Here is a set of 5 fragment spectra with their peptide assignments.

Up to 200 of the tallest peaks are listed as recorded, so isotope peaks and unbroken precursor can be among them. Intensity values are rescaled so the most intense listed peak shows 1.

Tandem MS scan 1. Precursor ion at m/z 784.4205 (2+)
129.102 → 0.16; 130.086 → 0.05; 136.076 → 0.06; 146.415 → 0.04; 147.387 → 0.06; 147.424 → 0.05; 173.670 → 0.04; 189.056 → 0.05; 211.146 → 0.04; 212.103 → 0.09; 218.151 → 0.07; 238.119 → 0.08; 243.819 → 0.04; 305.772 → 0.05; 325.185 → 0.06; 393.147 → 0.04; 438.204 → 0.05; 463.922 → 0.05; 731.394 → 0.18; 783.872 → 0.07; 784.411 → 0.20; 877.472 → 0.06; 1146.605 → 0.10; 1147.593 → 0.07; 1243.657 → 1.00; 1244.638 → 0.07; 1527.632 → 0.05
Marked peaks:
129.10,y(1)-18
130.09,y(1)-17
211.15,b(2)
212.10,int(PN)
218.15,y(2)
325.19,b(3)
877.47,y(8)
1146.61,y(11)
1243.66,y(12)
Putative peptide: LPNPPTATTENTIAK
Probability correct: 90%

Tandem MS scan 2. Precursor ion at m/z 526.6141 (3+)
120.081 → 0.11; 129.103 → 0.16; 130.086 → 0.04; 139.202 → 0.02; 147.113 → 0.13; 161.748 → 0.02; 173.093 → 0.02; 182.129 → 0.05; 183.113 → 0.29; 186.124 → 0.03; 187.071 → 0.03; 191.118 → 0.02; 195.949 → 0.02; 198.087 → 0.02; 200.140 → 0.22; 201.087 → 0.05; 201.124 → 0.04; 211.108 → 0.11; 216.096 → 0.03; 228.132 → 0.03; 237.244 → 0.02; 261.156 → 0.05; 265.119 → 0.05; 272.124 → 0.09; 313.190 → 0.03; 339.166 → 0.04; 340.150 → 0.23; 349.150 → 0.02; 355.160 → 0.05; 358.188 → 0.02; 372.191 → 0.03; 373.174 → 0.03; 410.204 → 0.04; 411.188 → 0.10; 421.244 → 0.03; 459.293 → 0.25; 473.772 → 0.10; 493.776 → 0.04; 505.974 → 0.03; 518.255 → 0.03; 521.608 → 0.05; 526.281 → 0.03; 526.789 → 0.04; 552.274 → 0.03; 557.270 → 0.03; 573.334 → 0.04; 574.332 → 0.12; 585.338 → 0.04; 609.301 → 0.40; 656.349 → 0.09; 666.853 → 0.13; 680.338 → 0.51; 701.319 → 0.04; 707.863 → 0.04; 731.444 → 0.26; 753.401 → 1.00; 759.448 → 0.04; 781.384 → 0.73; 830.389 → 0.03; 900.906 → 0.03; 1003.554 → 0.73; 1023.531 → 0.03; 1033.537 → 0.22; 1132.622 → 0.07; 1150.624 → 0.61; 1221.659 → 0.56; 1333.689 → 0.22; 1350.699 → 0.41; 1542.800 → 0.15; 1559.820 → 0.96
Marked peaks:
120.08,immonium F
129.10,y(1)-18
130.09,y(1)-17
147.11,y(1)
173.09,int(EA-28)
186.12,int(GK)
198.09,int(SQ-18)
200.14,a(2)
201.09,int(EA)
211.11,b(2)-17
216.10,int(SQ)
228.13,b(2)
313.19,int(KPS)
339.17,b(3)-18
340.15,b(3)-17
410.20,b(4)-18
411.19,b(4)-17
421.24,y(8)-18^2
459.29,y(4)
473.77,y(9)^2
557.27,b(5)-18
666.85,y(13)-18^2
701.32,b(7)-18
731.44,y(7)
1003.55,y(10)
1132.62,y(11)-18
1150.62,y(11)
1221.66,y(12)
1350.70,y(13)
Putative peptide: QVEAFGSQSGKPSKK
Probability correct: 99%

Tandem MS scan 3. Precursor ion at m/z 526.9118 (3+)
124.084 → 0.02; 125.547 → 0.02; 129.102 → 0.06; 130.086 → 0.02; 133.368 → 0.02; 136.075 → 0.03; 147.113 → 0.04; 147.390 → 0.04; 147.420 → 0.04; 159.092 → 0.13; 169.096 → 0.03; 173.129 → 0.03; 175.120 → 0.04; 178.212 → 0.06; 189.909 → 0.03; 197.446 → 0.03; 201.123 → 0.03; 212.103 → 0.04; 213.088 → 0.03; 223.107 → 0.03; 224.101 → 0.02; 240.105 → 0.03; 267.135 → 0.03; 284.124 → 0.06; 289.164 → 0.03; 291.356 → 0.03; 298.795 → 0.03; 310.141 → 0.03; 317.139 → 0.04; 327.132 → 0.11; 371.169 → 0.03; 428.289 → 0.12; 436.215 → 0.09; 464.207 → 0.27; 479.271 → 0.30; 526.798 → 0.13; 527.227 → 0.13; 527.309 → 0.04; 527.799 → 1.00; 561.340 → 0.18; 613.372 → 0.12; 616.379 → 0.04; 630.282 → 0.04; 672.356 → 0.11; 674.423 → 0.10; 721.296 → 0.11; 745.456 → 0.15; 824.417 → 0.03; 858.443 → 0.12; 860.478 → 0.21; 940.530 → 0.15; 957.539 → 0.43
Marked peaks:
129.10,y(1)-18
130.09,y(1)-17
147.11,y(1)
159.09,immonium W
317.14,b(2)
428.29,y(4)
436.22,a(3)
464.21,b(3)
672.36,y(6)
721.30,b(5)
858.44,y(7)
Putative peptide: RC(+57.02)FPC(+57.02)WDEPAIK
Probability correct: 99%

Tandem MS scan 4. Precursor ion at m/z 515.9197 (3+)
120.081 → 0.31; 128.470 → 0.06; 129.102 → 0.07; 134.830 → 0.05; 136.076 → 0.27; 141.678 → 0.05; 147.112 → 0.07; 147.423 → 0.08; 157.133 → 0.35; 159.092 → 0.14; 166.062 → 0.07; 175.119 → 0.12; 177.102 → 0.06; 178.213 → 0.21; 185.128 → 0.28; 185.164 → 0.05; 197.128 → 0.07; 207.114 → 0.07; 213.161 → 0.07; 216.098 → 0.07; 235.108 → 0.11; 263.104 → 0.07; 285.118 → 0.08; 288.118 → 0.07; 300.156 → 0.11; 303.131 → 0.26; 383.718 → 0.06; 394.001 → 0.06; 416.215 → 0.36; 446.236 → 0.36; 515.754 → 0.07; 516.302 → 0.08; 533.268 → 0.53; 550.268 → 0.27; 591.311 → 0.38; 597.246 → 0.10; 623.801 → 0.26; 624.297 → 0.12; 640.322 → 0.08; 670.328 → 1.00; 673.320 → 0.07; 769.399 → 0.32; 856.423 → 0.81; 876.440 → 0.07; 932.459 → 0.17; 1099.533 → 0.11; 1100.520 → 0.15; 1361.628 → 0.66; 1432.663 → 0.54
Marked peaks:
120.08,immonium F
157.13,a(2)
159.09,immonium W
175.12,y(1)
185.13,b(2)
235.11,int(DF-28)
263.10,int(DF)
300.16,b(3)
446.24,y(4)
533.27,y(5)
550.27,y(10)^2
623.80,y(11)^2
670.33,y(6)
769.40,y(7)
856.42,y(8)
1099.53,y(10)
1100.52,b(10)
1361.63,y(12)
1432.66,y(13)
Putative peptide: IADFGWSVHSPSSR
Probability correct: 99%

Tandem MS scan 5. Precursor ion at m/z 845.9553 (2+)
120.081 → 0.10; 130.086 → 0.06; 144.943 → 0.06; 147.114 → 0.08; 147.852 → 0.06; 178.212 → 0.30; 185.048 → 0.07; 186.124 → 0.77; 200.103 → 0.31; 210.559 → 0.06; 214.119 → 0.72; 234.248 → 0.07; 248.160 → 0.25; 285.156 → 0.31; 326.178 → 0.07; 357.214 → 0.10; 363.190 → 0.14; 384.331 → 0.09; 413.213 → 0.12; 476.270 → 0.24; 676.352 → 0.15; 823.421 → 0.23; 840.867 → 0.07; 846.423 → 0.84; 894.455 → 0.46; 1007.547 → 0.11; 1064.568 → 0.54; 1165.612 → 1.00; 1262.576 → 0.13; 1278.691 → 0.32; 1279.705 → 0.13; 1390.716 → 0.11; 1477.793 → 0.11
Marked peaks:
120.08,immonium F
130.09,y(1)-17
147.11,y(1)
186.12,a(2)
200.10,int(AQ)
214.12,b(2)
248.16,y(2)
285.16,b(3)
363.19,y(3)
413.21,b(4)
476.27,y(4)
676.35,y(6)
823.42,y(7)
894.46,y(8)
1007.55,y(9)
1064.57,y(10)
1165.61,y(11)
1278.69,y(12)
1279.71,y(12) isotope
1477.79,y(14)
Putative peptide: NVAQLTGLAFAEIDTK
Probability correct: 99%

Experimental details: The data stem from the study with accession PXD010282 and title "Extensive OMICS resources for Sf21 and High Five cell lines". Species listed for the study: Spodoptera frugiperda and Trichoplusia ni. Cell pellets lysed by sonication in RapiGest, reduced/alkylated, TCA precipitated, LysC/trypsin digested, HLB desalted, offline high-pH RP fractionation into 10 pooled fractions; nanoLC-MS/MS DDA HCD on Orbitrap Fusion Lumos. Cleaved with trypsin. Peaks come from MaxQuant's processed lists, in which most multiply charged fragments are given as 1+.